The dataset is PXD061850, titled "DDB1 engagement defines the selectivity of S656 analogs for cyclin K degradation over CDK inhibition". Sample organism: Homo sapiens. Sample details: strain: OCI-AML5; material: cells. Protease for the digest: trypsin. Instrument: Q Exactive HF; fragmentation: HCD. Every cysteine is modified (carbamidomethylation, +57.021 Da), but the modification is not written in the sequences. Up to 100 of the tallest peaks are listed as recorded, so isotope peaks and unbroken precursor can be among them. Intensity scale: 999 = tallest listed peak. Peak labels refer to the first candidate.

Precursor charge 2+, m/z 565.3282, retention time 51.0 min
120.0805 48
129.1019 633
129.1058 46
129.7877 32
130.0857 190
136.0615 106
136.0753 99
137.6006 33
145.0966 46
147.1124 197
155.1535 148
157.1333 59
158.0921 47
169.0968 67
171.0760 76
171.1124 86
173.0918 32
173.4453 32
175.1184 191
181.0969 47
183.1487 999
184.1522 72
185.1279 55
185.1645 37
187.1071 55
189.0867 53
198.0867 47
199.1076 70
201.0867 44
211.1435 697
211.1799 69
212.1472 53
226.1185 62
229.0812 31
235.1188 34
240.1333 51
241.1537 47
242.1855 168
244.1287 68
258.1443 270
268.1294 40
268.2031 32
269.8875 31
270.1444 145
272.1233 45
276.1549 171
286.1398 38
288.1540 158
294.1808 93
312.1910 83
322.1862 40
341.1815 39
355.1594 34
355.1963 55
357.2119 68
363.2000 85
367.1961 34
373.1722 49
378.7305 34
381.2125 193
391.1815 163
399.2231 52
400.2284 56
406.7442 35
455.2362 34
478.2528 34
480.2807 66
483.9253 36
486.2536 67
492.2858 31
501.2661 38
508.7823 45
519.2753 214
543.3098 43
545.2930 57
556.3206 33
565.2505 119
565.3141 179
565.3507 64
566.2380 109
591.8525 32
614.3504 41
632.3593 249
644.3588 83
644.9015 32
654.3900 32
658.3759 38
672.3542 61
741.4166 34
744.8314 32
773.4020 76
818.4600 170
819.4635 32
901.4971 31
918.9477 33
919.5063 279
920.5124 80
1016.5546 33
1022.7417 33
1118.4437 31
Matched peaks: -
Best hit: unassigned
Precursor neutral mass: 1128.642 Da